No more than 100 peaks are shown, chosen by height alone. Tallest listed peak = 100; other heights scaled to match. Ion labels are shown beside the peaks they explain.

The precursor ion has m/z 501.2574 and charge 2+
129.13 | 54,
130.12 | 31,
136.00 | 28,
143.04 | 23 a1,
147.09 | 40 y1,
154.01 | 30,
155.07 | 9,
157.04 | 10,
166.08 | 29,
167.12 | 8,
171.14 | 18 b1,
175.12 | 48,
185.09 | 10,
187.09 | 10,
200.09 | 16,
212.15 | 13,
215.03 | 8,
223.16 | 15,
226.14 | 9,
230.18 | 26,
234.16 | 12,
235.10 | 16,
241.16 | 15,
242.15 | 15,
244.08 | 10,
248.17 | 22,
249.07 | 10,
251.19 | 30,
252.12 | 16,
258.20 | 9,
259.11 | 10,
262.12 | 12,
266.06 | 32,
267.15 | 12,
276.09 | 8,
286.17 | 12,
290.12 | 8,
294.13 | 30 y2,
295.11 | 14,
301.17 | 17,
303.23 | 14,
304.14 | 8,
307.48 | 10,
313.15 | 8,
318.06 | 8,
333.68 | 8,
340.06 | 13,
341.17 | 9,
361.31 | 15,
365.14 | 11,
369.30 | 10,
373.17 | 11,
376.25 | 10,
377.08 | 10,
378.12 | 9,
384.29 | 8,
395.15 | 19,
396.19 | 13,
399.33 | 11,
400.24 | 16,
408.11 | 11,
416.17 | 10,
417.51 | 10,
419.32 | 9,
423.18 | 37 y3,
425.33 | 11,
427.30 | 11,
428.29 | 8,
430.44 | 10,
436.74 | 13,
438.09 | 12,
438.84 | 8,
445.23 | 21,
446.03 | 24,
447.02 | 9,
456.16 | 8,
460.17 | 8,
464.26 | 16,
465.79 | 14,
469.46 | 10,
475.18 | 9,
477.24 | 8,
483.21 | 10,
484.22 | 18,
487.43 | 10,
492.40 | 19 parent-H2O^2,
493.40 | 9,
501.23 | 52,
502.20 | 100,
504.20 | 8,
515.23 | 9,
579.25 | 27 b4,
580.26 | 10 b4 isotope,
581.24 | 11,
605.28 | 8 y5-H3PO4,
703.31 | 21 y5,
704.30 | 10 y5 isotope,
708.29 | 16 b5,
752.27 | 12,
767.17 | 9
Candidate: [+42.0106]-KKVT[+79.9663]EFK
ID confidence: fair
Other candidates: HINELTM[+15.9949]K, speculative
More than one sequence is compatible with the scan.
Neutral mass: 1000.500 Da

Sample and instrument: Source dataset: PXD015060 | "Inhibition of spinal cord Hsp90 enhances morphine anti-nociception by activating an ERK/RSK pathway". Material from Mus musculus was analysed. Experimental condition: material: spinal cord lysate; extract: SDS-PAGE gel slice, in-gel trypsin digest. Tandem mass spectra were obtained on Orbitrap Fusion Lumos. MS2 resolution: low (0.5 m/z tolerance).